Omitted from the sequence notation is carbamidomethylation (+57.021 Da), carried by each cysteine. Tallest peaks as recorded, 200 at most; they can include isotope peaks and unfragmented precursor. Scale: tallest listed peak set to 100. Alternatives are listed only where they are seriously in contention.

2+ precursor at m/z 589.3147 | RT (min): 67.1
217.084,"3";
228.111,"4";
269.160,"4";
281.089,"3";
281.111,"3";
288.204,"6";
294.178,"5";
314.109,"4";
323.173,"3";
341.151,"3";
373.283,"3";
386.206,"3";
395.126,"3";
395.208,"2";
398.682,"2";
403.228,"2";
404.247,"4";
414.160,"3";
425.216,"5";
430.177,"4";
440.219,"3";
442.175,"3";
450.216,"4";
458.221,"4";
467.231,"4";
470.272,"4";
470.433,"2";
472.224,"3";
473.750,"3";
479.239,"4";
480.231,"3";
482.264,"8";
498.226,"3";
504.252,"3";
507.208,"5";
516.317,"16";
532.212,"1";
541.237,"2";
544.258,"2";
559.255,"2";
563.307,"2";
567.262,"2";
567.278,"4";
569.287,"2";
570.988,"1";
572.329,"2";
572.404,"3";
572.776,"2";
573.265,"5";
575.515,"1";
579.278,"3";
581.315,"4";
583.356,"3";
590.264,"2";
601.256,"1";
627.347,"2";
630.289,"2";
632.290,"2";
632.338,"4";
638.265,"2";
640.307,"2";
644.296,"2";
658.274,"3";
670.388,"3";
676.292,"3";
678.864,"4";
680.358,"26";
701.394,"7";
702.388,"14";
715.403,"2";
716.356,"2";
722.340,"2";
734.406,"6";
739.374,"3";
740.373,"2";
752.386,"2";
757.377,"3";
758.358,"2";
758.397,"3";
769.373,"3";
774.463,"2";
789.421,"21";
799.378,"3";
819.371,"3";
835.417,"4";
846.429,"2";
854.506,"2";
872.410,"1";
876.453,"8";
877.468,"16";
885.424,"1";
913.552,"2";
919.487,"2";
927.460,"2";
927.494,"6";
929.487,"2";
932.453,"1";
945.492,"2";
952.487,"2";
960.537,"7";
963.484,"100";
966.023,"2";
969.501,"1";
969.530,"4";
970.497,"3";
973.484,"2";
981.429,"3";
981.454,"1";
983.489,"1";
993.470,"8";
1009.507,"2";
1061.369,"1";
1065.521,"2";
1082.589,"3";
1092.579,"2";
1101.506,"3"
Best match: TISSSWLDIR (0.99)
Mods: none
Chemical formula: C52H84N14O17
Monoisotopic mass: 1176.6139 Da
Explained intensity: 34%
Bonds covered: 7 of 9
From protein: Susd and RagB outer membrane lipoprotein (SAMN05444388_10227, A0A1M5IBB6)
Protein's organism: Flavobacterium johnsoniae
Measured neutral mass: 1176.615 Da
Cleavage: one end was not made by the enzyme
Peak assignments: 963.48 [y_8]; 789.42 [y_6]; 516.32 [y_4]; 702.39 [y_5]; 876.45 [y_7]; 288.20 [y_2]; 458.22 [b_5-H2O]; 757.38 [b_7-H2O]; 644.30 [b_6-H2O]; 403.23 [y_3]; 872.41 [b_8-H2O]

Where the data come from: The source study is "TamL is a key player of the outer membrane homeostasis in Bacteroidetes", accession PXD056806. The material is from Flavobacterium johnsoniae. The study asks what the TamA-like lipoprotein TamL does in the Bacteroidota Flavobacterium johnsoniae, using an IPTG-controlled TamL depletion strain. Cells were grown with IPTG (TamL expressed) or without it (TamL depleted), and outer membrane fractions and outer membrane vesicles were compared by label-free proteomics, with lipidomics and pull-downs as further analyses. Sample conditions: medium: CYE medium. Cleavage enzyme: trypsin. The spectra were recorded on timsTOF Pro.